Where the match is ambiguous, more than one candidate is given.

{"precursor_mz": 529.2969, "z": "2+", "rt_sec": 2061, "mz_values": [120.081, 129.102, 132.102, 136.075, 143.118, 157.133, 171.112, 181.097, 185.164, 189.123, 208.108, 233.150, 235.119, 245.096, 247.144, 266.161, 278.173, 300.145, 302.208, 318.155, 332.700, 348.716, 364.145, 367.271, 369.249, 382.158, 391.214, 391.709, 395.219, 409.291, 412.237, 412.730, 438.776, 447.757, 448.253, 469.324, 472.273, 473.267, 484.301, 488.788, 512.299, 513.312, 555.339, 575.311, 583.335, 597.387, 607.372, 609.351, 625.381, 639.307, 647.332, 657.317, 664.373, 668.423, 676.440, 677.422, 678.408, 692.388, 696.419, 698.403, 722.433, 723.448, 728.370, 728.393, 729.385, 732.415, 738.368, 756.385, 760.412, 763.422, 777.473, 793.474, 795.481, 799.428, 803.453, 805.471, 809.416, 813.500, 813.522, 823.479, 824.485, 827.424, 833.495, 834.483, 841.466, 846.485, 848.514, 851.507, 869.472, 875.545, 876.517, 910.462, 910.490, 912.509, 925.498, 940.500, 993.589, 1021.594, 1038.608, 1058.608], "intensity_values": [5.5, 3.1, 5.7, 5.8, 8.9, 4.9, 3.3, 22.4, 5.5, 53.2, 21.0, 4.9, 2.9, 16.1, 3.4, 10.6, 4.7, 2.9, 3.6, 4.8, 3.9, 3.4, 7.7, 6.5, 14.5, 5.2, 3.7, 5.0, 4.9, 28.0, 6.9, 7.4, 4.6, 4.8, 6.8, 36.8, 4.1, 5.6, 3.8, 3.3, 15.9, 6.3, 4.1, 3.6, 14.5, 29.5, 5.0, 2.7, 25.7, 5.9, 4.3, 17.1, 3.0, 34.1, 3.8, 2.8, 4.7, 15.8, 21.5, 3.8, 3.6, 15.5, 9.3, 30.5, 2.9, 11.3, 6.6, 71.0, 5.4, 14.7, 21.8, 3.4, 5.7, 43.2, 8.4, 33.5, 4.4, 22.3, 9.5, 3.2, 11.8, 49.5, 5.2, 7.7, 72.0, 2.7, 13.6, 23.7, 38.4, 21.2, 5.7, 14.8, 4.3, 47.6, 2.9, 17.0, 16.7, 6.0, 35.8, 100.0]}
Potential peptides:
* M(+15.99)PHKFVIAV (high)
Chemical formula: C50H80N12O11S; Monoisotopic mass: 1056.5790 Da; Mass error: +0.2 ppm; Matched intensity: 31%; Taxon: Homo sapiens; Observed mass: 1056.579 Da
Ion assignments: 120.081 (imm(F)) | 171.112 (y2-H2O) | 181.097 (b2-CH4SO) | 189.123 (y2) | 245.096 (b2) | 302.208 (y3) | 318.155 (b3-CH4SO) | 364.145 (b3-H2O) | 382.158 (b3) | 639.307 (b5-H2O) | 657.317 (b5) | 676.440 (y6) | 692.388 (b6-CH4SO) | 728.393 (a6) | 738.368 (b6-H2O) | 756.385 (b6) | 805.471 (b7-CH4SO) | 813.500 (y7) | 869.472 (b7) | 912.509 (a8) | 940.500 (b8)

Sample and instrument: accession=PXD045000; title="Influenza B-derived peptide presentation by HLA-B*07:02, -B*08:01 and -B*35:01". Sample from Homo sapiens. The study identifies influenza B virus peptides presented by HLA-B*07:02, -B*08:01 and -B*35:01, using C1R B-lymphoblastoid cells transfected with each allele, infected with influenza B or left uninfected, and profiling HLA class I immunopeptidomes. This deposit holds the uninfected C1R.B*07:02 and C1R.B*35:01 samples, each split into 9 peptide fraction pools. Sample conditions: strain: C1R.B*07:02; material: B-lymphoblastoid cells; genotype: transfected with HLA-B*07:02; treatment: uninfected; extract: HLA class I peptides immunopurified with W6/32 antibody; fraction: pool 3. Protease treatment was omitted before the peptides were measured. Data acquired on Q Exactive.